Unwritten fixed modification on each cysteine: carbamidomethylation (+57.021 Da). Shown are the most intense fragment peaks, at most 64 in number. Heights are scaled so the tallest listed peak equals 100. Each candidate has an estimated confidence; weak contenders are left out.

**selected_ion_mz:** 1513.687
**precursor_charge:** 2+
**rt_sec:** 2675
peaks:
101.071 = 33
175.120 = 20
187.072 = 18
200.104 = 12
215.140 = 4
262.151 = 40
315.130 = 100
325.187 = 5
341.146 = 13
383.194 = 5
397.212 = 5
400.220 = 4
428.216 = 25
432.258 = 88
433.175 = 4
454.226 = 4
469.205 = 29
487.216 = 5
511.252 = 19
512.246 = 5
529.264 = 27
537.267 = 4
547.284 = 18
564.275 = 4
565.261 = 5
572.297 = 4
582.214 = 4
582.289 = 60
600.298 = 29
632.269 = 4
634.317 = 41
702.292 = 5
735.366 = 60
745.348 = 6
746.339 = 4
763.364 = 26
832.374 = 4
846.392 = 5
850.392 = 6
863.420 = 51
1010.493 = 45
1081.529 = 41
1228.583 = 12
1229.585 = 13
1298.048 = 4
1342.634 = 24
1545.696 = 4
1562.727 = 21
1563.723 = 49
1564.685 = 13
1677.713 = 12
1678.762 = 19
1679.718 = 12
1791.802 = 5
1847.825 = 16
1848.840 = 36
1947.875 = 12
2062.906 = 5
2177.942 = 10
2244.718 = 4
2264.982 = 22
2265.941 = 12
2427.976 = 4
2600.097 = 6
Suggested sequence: unidentified
Observed mass: 3025.359 Da

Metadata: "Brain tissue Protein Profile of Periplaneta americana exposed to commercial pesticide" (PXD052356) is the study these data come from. organism=Periplaneta americana. Protease: trypsin. Fragmentation by HCD; spectra measured on Q Exactive.